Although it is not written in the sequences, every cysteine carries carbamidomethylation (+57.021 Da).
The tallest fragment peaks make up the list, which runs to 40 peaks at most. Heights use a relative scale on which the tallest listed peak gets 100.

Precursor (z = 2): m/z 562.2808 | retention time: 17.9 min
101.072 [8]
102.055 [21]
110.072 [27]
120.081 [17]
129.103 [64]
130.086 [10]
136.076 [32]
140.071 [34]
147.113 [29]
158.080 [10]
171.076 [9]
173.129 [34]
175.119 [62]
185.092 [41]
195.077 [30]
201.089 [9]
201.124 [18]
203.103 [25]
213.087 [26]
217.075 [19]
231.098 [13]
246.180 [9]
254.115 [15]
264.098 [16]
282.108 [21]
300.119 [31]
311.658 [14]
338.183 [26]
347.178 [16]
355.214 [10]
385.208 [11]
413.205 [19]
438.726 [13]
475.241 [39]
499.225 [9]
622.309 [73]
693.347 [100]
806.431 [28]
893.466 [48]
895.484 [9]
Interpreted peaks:
175.119,y_1
338.183,y_2
475.241,y_3
622.309,y_4
311.658,y_4++
693.347,y_5
347.178,y_5++
806.431,y_6
893.466,y_7
231.098,b_2
438.726,y_7-NH3++
213.087,b_2-H2O
300.119,b_3-H2O
413.205,b_4-H2O
102.055,a_1
203.103,a_2
173.129,int. SL-CO
201.124,int. SL
110.072,imm(H)
120.081,imm(F)
136.076,imm(Y)
Interpretation: ETSLAFHYR
How sure: 0.99
PTMs: none; Matched intensity: 65%; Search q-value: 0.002; Protein: Trehalose-phosphatase (H312_02554, A0A059EZB2); Protein positions: 601-609; Organism: Anncaliia algerae; Measured neutral mass: 1122.547 Da

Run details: organism=Anncaliia algerae. Sample conditions: material: purified polar tubes from germinated spores; extract: 2.5% SDS extract. Proteolytic enzyme: trypsin. These are HCD spectra acquired on Q Exactive HF.